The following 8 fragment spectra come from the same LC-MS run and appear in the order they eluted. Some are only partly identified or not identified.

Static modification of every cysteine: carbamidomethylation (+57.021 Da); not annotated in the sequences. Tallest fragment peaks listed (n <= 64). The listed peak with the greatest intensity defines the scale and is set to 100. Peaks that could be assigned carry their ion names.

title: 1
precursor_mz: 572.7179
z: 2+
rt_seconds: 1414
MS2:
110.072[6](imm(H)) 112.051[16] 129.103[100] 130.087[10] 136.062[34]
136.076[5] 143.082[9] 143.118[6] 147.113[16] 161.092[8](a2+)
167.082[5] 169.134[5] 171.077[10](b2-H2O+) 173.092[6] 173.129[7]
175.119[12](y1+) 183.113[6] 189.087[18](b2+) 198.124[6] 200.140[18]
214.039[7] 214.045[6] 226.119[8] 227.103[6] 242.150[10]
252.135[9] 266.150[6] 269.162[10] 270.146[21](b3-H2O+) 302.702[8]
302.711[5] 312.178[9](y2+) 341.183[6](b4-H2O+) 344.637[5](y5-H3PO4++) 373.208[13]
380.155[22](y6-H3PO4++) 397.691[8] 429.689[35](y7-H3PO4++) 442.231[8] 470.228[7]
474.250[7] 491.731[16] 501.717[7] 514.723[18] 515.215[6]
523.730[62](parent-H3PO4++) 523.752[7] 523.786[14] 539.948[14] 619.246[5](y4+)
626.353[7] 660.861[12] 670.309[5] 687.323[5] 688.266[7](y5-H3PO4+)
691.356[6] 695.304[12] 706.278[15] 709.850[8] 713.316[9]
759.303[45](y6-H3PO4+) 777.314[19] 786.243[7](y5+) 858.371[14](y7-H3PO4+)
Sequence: STVAS[Phospho]CM[Oxidation]HR
Reliability: near certain, 99%
Formula: C40H70N15O18PS2
Theoretical neutral mass: 1143.4202 Da
Precursor mass error: +0.9 ppm
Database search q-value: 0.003
Protein: Calcium/calmodulin-dependent protein kinase type II subunit alpha (CAMK2A, Q9UQM7)
Residues the ladder does not order: S1-T2, V3-A4, C6-M7

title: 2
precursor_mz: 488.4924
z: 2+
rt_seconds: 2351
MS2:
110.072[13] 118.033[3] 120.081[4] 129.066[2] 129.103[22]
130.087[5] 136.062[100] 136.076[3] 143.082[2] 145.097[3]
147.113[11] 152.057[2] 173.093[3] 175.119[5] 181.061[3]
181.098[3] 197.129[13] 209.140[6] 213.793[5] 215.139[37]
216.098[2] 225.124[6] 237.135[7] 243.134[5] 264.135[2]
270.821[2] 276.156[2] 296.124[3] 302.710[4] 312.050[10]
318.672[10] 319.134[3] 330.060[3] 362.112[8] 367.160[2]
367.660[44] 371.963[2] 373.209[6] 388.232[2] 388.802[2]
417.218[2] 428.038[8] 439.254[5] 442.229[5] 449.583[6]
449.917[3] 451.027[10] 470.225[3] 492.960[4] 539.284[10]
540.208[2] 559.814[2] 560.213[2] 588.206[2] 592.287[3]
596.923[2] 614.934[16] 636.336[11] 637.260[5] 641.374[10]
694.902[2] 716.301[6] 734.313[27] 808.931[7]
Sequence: not identified

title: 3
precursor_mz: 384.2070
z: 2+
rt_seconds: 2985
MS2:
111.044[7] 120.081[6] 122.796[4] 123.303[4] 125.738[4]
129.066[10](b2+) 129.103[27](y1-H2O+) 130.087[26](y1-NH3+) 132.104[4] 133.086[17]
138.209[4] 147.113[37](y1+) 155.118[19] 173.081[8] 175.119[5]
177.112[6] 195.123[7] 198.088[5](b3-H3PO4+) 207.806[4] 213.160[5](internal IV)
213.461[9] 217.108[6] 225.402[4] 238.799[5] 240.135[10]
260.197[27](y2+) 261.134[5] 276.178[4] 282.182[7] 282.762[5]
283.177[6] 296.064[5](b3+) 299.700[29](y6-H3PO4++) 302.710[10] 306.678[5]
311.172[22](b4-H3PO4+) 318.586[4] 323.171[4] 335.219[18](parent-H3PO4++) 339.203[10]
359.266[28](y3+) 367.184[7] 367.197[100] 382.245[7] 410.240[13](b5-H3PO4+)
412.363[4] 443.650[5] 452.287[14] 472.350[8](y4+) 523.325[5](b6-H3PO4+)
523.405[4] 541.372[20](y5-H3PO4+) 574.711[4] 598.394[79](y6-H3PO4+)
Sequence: AGS[Phospho]IVLK
Reliability: very likely, 95%
Formula: C31H59N8O12P
Theoretical neutral mass: 766.3990 Da
Precursor mass error: +0.6 ppm
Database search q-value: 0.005
Protein: Actin-related protein 2/3 complex subunit 5 (ARPC5, O15511)
Residues the ladder does not order: A1-G2

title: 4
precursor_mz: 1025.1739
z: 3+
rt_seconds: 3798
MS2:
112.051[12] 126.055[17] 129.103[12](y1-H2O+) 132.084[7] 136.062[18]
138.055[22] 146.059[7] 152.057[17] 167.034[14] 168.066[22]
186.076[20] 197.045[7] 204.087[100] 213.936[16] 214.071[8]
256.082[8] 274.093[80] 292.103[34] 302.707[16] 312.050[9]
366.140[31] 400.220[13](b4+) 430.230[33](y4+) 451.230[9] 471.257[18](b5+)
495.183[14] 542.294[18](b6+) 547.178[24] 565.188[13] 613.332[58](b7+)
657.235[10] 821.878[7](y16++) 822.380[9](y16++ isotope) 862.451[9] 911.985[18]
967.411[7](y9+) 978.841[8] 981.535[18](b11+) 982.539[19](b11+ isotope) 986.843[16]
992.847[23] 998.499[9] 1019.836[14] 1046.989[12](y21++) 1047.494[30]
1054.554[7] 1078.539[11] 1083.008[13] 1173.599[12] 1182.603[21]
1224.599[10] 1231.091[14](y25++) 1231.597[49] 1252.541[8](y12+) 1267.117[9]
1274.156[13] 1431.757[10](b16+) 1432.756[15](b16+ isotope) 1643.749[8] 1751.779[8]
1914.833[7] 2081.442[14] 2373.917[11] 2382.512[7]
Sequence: KAEAAAAPTVAPGPAQPGHVSPTPATTS[Phospho]PGEK
Reliability: toss-up, 60%
Other possibilities: KAEAAAAPTVAPGPAQPGHVSPTPATT[Phospho]SPGEK [long shot, 15%]; KAEAAAAPTVAPGPAQPGHVSPTPAT[Phospho]TSPGEK [long shot, 10%]
The doubt is over which residue is modified.
Protein: Numb-like protein (NUMBL, Q9Y6R0)

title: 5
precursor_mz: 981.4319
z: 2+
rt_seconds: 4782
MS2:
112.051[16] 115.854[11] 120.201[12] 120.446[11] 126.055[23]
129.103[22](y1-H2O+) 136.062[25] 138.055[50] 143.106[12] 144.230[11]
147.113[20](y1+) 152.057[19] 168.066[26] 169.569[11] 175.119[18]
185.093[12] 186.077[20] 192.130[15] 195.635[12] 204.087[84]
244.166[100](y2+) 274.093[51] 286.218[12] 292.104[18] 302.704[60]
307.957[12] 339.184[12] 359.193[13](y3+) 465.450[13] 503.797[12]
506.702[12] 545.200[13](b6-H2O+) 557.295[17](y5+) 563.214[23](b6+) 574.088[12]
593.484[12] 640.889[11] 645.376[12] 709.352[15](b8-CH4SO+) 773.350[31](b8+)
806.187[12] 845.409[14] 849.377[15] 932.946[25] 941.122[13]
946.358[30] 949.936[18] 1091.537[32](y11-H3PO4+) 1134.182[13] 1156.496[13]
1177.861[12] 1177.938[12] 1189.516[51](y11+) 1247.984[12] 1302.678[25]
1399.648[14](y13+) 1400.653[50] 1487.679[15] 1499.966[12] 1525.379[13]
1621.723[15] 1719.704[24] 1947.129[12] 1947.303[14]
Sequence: M[Oxidation]GPSSSPIPSPSPS[Phospho]PTDPK
Reliability: toss-up, 60%
Other possibilities: M[Oxidation]GPSSSPIPSPS[Phospho]PSPTDPK [long shot, 25%]; M[Oxidation]GPSSSPIPS[Phospho]PSPSPTDPK [long shot, 5%]
The doubt is over which residue is modified.
Protein: Protein kinase C gamma type (PRKCG, P05129)

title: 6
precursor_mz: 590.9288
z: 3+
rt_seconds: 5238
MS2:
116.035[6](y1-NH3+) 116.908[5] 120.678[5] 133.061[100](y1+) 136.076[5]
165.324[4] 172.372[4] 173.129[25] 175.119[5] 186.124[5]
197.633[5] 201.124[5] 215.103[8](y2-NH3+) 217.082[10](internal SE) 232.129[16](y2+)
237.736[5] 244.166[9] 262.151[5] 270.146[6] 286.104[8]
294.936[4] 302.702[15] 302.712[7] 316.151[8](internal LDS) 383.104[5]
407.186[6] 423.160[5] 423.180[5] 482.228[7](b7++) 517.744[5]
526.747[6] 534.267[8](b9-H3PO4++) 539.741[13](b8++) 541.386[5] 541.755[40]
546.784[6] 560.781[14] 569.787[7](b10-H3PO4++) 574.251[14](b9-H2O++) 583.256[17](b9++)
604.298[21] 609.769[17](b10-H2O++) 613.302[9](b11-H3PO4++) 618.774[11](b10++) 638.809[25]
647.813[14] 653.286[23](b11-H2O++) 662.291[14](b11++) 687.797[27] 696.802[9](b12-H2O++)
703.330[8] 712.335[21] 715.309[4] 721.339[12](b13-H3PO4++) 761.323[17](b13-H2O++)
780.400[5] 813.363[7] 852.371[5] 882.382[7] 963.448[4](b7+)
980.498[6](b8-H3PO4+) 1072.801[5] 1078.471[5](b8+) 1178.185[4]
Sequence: FRIS[Phospho]HELDSASSEVN
Reliability: near certain, 99%
Formula: C71H112N21O30P
Theoretical neutral mass: 1769.7622 Da
Precursor mass error: +1.4 ppm
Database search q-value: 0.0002
Protein: Osteopontin (SPP1, P10451)
Residues the ladder does not order: F1-L7, S12-E13

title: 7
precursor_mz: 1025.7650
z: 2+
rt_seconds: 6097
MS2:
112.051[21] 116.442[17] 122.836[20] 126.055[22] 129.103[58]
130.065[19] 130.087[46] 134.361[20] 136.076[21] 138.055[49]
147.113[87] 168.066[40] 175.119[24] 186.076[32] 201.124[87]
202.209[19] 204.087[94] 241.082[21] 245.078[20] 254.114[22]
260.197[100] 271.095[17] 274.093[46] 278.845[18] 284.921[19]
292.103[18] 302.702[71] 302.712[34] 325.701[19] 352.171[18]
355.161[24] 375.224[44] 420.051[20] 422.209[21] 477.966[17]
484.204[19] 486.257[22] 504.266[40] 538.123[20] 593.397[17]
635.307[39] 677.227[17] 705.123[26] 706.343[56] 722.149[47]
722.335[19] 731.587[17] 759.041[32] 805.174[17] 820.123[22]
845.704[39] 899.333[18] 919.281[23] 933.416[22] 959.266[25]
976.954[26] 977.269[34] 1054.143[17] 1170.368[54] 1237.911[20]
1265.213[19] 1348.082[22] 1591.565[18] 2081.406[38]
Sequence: none found

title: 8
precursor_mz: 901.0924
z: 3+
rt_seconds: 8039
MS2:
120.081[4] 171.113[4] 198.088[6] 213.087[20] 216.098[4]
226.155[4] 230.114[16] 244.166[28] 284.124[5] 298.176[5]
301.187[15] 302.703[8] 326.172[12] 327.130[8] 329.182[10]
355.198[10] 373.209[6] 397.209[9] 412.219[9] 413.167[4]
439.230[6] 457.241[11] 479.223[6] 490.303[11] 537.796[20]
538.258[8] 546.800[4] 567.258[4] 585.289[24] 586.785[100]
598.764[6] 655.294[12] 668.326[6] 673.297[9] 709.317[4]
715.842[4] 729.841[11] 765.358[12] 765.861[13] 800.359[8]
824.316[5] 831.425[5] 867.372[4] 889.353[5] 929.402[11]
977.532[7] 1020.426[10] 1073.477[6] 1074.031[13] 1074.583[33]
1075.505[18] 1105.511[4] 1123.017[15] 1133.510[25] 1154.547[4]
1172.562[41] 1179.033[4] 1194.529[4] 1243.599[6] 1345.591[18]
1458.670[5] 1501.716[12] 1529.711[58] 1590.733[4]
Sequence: none found

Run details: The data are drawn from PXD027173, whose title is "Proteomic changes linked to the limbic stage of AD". Sample species: Homo sapiens. Sample details: material: brain tissue, hippocampal formation; clinical group: Alzheimer's disease (Braak stage III-IV); extract: Fe(III)-IMAC phosphopeptide enrichment. Digestion: trypsin. For these measurements the instrument was Q Exactive HF and fragmentation was done by HCD.